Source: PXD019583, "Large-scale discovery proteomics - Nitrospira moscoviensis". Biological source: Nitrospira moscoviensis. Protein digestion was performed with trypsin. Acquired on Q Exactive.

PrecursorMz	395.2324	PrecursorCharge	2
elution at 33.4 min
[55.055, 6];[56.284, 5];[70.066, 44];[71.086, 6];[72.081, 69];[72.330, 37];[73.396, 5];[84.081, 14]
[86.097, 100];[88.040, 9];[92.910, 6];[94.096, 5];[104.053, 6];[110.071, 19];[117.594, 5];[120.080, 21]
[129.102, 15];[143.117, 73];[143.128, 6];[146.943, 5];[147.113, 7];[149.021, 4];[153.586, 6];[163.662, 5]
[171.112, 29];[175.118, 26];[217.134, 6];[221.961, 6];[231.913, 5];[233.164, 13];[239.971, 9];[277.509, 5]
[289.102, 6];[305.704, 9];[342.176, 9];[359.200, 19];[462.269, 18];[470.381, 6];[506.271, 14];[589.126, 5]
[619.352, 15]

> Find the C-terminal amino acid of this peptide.
R (arginine).

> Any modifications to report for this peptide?
No, nothing to report.

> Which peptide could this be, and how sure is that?
AVLFPSR - 90%

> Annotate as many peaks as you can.
| m/z | ion |
|---|---|
| 70.066 | immonium P |
| 72.081 | immonium V |
| 86.097 | immonium L/I |
| 120.080 | immonium F |
| 143.117 | a2 |
| 171.112 | b2 |
| 175.118 | y1 |
| 342.176 | y3-NH3 |
| 359.200 | y3 |
| 506.271 | y4 |
| 619.352 | y5 |